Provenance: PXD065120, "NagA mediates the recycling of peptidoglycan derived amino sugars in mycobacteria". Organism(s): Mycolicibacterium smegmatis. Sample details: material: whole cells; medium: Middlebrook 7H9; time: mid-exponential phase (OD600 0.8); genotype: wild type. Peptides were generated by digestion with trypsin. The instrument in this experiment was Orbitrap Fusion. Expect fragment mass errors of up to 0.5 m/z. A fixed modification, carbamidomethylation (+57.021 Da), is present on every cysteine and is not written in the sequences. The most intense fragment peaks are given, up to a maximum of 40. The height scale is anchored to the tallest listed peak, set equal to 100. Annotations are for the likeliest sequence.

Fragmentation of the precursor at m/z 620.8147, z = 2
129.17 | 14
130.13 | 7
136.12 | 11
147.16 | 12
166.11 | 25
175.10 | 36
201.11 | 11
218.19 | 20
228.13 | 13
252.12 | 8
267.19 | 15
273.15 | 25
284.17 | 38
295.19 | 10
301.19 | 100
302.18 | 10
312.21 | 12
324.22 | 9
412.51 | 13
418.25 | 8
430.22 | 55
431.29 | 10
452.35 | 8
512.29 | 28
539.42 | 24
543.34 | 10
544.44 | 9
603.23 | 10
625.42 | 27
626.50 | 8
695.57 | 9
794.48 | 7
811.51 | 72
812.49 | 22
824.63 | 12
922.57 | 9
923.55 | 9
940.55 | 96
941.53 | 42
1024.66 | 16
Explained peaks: 175.10: y1 +R, 312.21: y2 +H, 512.29: y4 +SI, 625.42: y5 +L, 811.51: y6 +W, 940.55: y7 +E, 539.42: y8^2 +H, 301.19: b2 +YH, 430.22: b3 +E, 295.19: y2-NH3, 794.48: y6-NH3, 922.57: y7-H2O, 273.15: a2, 431.29: b3 M+1, 626.50: y5 M+1, 812.49: y6 M+1, 941.53: y7 M+1
Candidate sequences:
#1 YHEWLSIHR: 0.99
Monoisotopic mass: 1239.6149 Da; Bond coverage: 7 of 8